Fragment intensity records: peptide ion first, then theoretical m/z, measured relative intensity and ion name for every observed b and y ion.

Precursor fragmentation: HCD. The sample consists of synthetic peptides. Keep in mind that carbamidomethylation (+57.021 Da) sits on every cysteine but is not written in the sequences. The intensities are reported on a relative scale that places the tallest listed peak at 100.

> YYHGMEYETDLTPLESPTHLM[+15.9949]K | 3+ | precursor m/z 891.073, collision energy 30
1168.603|100[y10] 584.805|75[y10^2] 1289.478|58[b10] 829.424|37[y7]
958.466|32[y8] 645.243|28[b10^2] 781.297|26[b6] 742.392|25[y6]
944.361|24[b7] 464.193|22[b3] 1073.403|21[b8] 752.308|16[b12^2]
1071.550|16[y9] 1402.562|16[b11] 1269.651|13[y11] 652.255|12[b5]
1503.610|12[b12] 294.148|11[y2] 544.291|11[y4] 537.205|10[b8^2]
536.279|8[y9^2] 635.329|8[y11^2] 521.214|7[b4] 587.729|7[b9^2]
1174.451|7[b9] 147.113|6[y1] 407.232|6[y3] 415.215|3[y7^2]
479.737|3[y8^2] 701.785|3[b11^2] 327.134|2[b2] 645.339|2[y5]

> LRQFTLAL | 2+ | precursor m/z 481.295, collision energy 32
759.451|100[b6] 646.367|68[b5] 132.102|67[y1] 830.488|62[b7]
203.139|53[y2] 545.319|12[b4] 323.687|10[b5^2] 270.192|7[b2]
398.251|6[b3] 380.229|3[b6^2] 848.499|2[y7] 316.223|1[y3]

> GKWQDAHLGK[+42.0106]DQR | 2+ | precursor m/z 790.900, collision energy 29
303.178|100[y2] 645.331|53[y5] 698.342|46[y11^2] 758.416|37[y6]
1081.538|37[y9] 966.512|35[y8] 895.474|34[y7] 1278.623|27[b11]
1209.597|21[y10] 936.469|20[b8] 823.385|18[b7] 186.124|15[b2]
615.289|14[b5] 372.203|13[b3] 175.119|8[y1] 418.204|8[y3]
500.262|4[b4] 1163.596|4[b10] 541.273|3[y9^2] 588.310|3[y4]
605.302|3[y10^2] 686.326|3[b6] 762.389|3[y12^2] 1395.676|3[y11]

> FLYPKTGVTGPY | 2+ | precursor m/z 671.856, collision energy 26
261.160|100[b2] 919.488|89[y9] 279.134|75[y2] 541.779|50[y10^2]
1082.552|37[y10] 336.155|28[y3] 424.223|18[b3] 460.248|15[y9^2]
1064.578|15[b10] 437.203|12[y4] 906.508|9[b8] 1007.556|7[b9]
822.436|5[y8] 694.341|3[y7] 1195.636|2[y11] 593.293|1[y6]

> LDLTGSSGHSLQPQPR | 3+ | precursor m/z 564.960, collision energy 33
676.339|100[y13^2] 497.283|90[y4] 625.815|87[y12^2] 229.118|76[b2]
732.881|49[y14^2] 825.458|38[y7] 790.395|32[y15^2] 625.342|26[y5]
272.172|21[y2] 481.762|21[y8^2] 738.426|20[y6] 597.305|16[y11^2]
553.789|15[y10^2] 342.202|11[b3] 510.273|9[y9^2] 962.517|7[y8]
443.250|6[b4] 1019.538|6[y9] 1106.570|5[y10] 175.119|4[y1]
400.230|4[y3] 1250.624|4[y12] 249.145|3[y4^2] 1193.602|3[y11]
955.448|1[b10]

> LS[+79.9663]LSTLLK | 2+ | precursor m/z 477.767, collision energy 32
561.361|100[y5] 260.197|56[y2] 674.445|47[y6] 147.113|40[y1]
841.443|28[y7] 373.281|26[y3] 474.329|26[y4] 281.090|19[b2]

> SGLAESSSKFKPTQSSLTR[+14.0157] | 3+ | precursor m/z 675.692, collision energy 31
884.465|100[y16^2] 848.947|88[y15^2] 784.426|86[y14^2] 903.489|74[y8]
258.145|56[b3] 452.248|29[y8^2] 740.910|28[y13^2] 329.182|18[b4]
577.330|17[y5] 697.394|16[y12^2] 705.389|14[y6] 1031.584|12[y9]
1178.653|11[y10] 653.878|10[y11^2] 516.296|9[y9^2] 806.437|9[y7]
1122.579|9[b11] 994.484|8[b10] 189.135|7[y1] 458.225|7[b5]
589.830|6[y10^2] 145.061|5[b2] 847.416|5[b9] 941.007|5[y17^2]
969.518|5[y18^2] 490.298|4[y4] 545.257|3[b6] 403.266|1[y3]
561.793|1[b11^2] 610.320|1[b12^2] 719.321|1[b8]

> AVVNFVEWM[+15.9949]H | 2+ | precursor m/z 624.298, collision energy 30
171.113|100[b2] 717.302|60[y5] 618.234|55[y4] 978.414|50[y7]
864.371|44[y6] 489.191|43[y3] 303.112|32[y2] 156.077|25[y1]
1077.482|23[y8] 270.181|22[b3] 531.293|15[b5] 384.224|13[b4]
432.689|6[y6^2] 539.245|4[y8^2] 489.711|2[y7^2] 630.361|2[b6]

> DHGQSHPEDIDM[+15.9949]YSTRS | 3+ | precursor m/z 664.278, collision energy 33
253.093|100[b2] 665.285|50[y11^2] 502.197|38[b9^2] 869.870|38[y15^2]
662.264|32[b6] 616.252|30[b11^2] 613.294|27[y5] 875.356|23[y7]
450.231|22[y4] 444.683|21[b8^2] 760.329|19[y6] 1103.467|15[y9]
438.173|13[b4] 525.205|12[b5] 1329.563|12[y11] 331.636|11[b6^2]
616.759|11[y10^2] 310.115|9[b3] 988.440|9[y8] 558.739|8[b10^2]
689.770|7[b12^2] 363.199|6[y3] 1232.510|6[y10] 733.814|5[y12^2]
106.050|3[y1] 777.330|3[y13^2] 1003.386|3[b9] 262.151|2[y2]
380.668|2[y6^2] 888.359|2[b8] 1116.470|2[b10]

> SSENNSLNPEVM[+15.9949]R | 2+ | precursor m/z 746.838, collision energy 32
647.318|100[y5] 761.361|47[y6] 874.445|27[y7] 175.119|25[y1]
961.477|22[y8] 322.154|13[y2] 1075.520|13[y9] 421.223|11[y3]
1189.563|8[y10] 175.071|7[b2] 418.157|5[b4] 550.265|5[y4]
304.114|4[b3] 532.200|4[b5] 619.232|4[b6]

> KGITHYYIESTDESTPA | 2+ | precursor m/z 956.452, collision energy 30
187.108|100[y2] 704.841|17[b12^2] 863.441|13[b7] 769.362|12[b13^2]
976.525|12[b8] 288.155|10[y3] 700.378|10[b6] 1105.568|10[b9]
812.878|7[b14^2] 537.314|6[b5] 553.287|6[b9^2] 596.803|4[b10^2]
1192.600|4[b10] 299.208|2[b3] 400.255|2[b4] 488.766|2[b8^2]
647.327|2[b11^2] 863.894|2[y15^2] 1293.647|2[b11] 1408.674|2[b12]

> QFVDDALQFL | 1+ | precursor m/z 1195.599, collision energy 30
276.134|100[b2] 676.294|84[b6] 375.203|60[b3] 789.378|56[b7]
490.230|36[b4] 279.170|24[y2] 605.257|24[b5] 917.436|20[b8]
132.102|15[y1]